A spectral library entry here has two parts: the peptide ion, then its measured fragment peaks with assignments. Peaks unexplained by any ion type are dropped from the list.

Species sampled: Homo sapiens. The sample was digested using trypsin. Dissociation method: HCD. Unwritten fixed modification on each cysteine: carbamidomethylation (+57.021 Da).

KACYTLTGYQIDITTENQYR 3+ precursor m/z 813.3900
101.071[12] <Q immonium>
136.076[100] <Y immonium>
175.118[39] <y1>
197.128[30] <internal TL-H2O>
215.139[45] <internal TL>
580.278[24] <y4>
709.317[12] <y5>
737.372[15] <b6>
810.376[32] <y6>
877.422[10] <b8-H2O>
895.423[33] <b8>
911.418[49] <y7>
1024.501[11] <y8>
1058.489[15] <b9>
1139.525[13] <y9>
1252.597[16] <y10>
ID confidence: high

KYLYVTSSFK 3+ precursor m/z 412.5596
120.081[16] <F immonium>
129.102[22] <y1-H2O>
130.086[9] <y1-NH3>
136.075[41] <Y immonium>
147.113[17] <y1>
161.092[2] <internal TS-CO>
189.086[2] <internal TS>
258.107[10] <internal TSS-H2O>
264.170[2] <a2>
274.155[2] <b2-H2O>
275.137[2] <b2-NH3>
276.117[2] <internal TSS>
276.170[5] <y2-H2O>
277.154[13] <y2-NH3>
285.149[2] <y5^2>
292.165[3] <b2>
294.181[21] <y2>
376.208[2] <b6-NH3^2>
377.253[2] <a3>
381.212[29] <y3>
387.238[14] <b3-H2O>
388.225[3] <b3-NH3>
405.249[24] <b3>
406.556[2] <precursor-H2O^3>
440.216[8] <internal YLY>
450.233[3] <y4-H2O>
468.244[56] <y4>
540.317[13] <a4>
550.303[13] <b4-H2O>
551.286[13] <b4-NH3>
568.312[84] <b4>
569.294[100] <y5>
639.382[6] <a5>
650.348[6] <b5-NH3>
667.381[24] <b5>
813.414[9] <y7-H2O>
ID confidence: high

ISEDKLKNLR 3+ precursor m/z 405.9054
173.128[5] <a2>
175.118[4] <y1>
189.086[3] <internal SE-CO>
201.123[2] <b2>
217.081[3] <internal SE>
244.129[4] <internal DK>
288.202[1] <y2>
332.106[2] <internal SED>
377.750[1] <y6-NH3^2>
386.262[11] <y6^2>
402.246[7] <y3>
443.776[14] <y7^2>
460.199[1] <internal SEDK>
499.292[12] <y8-H2O^2>
508.297[8] <y8^2>
530.339[17] <y4>
542.809[6] <y9-H2O^2>
543.302[3] <y9-NH3^2>
551.813[100] <y9^2>
555.274[2] <b5-H2O>
643.423[16] <y5>
771.515[4] <y6>
886.549[4] <y7>
ID confidence: high

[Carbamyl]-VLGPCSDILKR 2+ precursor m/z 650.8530
115.087[43] <a1>
143.081[55] <b1>
175.119[58] <y1>
256.165[33] <b2>
494.766[100] <y8^2>
523.276[93] <y9^2>
579.818[41] <y10^2>
731.443[51] <y6>
891.471[34] <y7>
988.529[55] <y8>
1045.545[85] <y9>
1158.628[19] <y10>
ID confidence: high